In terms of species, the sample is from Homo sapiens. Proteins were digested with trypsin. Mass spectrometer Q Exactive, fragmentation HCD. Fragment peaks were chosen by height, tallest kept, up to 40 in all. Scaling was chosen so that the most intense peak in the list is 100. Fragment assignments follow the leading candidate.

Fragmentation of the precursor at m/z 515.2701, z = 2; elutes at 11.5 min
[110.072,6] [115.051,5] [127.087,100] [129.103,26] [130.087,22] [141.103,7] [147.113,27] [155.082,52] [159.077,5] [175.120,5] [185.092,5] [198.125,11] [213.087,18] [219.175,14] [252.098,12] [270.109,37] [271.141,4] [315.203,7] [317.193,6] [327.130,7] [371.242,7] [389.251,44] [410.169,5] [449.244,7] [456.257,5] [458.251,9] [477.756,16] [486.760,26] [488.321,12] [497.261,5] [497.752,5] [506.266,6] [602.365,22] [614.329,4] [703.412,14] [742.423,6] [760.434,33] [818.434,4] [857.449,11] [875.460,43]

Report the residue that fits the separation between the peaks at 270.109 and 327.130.
The match is glycine (G): gap 57.021, residue mass 57.021.

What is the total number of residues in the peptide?
The peptide has 9 residues.

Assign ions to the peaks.
147.113 [y1] | 389.251 [y2] | 488.321 [y3] | 602.365 [y4] | 703.412 [y5] | 760.434 [y6] | 875.460 [y7] | 486.760 [y8^2] | 155.082 [b2] | 270.109 [b3] | 327.130 [b4] | 129.103 [y1-H2O] | 130.087 [y1-NH3] | 371.242 [y2-H2O] | 742.423 [y6-H2O] | 857.449 [y7-H2O] | 477.756 [y8-H2O^2] | 252.098 [b3-H2O] | 410.169 [b5-H2O] | 127.087 [a2] | 506.266 [p-H2O^2] | 159.077 [int. GT] | 185.092 [int. PD-CO] | 213.087 [int. PD] | 456.257 [int. NVK(gg)]

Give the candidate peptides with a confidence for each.
GPDGTNVK(gg)K
Conf.: 0.99

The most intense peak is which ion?
The annotation at m/z 127.087 is a2, which stands for the first 2 residues (GP), charge 1+, minus CO.

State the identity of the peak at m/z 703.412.
That's y5 at m/z 703.412, in other words the last 5 residues (TNVKK), charge 1+.

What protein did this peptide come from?
Calsyntenin-1 (CLSTN1, O94985), residues 136 to 144.